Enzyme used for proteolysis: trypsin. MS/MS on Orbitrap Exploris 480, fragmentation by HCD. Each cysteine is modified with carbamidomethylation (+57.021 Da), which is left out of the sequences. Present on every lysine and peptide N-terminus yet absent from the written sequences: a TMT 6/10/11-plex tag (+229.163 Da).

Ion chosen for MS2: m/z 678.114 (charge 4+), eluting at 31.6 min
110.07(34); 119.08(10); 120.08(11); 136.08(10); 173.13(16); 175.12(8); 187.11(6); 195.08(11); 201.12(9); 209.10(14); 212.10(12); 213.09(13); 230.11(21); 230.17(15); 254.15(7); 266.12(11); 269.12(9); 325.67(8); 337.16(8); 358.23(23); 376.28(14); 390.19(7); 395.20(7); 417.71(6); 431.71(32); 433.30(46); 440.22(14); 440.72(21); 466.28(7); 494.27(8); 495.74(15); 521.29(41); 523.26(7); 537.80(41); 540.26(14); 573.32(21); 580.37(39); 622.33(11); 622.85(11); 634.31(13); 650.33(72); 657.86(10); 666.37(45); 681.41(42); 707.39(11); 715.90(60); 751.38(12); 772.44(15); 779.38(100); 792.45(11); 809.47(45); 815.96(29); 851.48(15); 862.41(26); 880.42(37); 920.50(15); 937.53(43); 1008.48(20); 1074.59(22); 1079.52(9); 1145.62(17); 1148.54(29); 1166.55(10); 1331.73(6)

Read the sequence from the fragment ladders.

At charge 4+, a precursor m/z of 678.114 gives a neutral mass of 2708.427 Da.

The y series is read from the C-terminus and starts from water plus a proton (19.018):
y1 376.28: +357.26 = K(+229.16)
y2 433.30: +57.02 = G
y3 580.37: +147.07 = F
y4 681.41: +101.04 = T
y5 809.47: +128.06 = Q
y6 937.53: +128.06 = Q
y7 1074.59: +137.06 = H
y8 1145.62: +71.03 = A
y10 1331.73: +186.11 = tentatively S + V, order unknown
Gap from the last y ion to MH+: 1377.70 = residues not identified by this step

With a proton (1.007) as the starting point, the b ladder from the N-terminus reads:
b1 358.23: +357.22 = Q with the terminal +229.16
b2 521.29: +163.06 = Y
b3 650.33: +129.04 = E
b4 779.38: +129.05 = E
b5 880.42: +101.04 = T
b6 1008.48: +128.06 = Q
b7 1079.52: +71.04 = A
b8 1166.55: +87.03 = S

b 1166.55 plus y 1331.73 differs from the neutral mass plus two protons by 212.16 = tentatively L/I + V, order unknown

These steps get as far as QYEETQAS{212.16}{186.11}AHQQTFGK, leaving the gaps open.

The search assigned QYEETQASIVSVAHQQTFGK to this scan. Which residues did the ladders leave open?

212.16 = IV (calculated 212.152)
186.11 = SV (calculated 186.100)
The peptide's calculated mass is 2708.418 Da.

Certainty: 0.99
Peak identities: [(110.07, "immonium H"), (120.08, "immonium F"), (136.08, "immonium Y"), (173.13, "internal SI-CO"), (187.11, "internal VS"), (201.12, "internal SI"), (209.10, "internal AH"), (212.10, "internal TQ-H2O"), (230.11, "internal TQ"), (230.17, "intact tag"), (266.12, "internal HQ"), (337.16, "internal AHQ"), (358.23, "b1"), (376.28, "y1"), (395.20, "internal SVAH"), (433.30, "y2"), (521.29, "b2"), (537.80, "y7^2"), (573.32, "y8^2"), (580.37, "y3"), (622.33, "a3"), (622.85, "y9^2"), (650.33, "b3"), (657.86, "y10-NH3^2"), (666.37, "y10^2"), (681.41, "y4"), (707.39, "y11-NH3^2"), (715.90, "y11^2"), (751.38, "a4"), (772.44, "y12^2"), (779.38, "b4"), (792.45, "y5-NH3"), (809.47, "y5"), (815.96, "y13^2"), (851.48, "y14^2"), (862.41, "b5-H2O"), (880.42, "b5"), (920.50, "y6-NH3"), (937.53, "y6"), (1008.48, "b6"), (1074.59, "y7"), (1079.52, "b7"), (1145.62, "y8"), (1148.54, "b8-H2O"), (1166.55, "b8"), (1331.73, "y10")]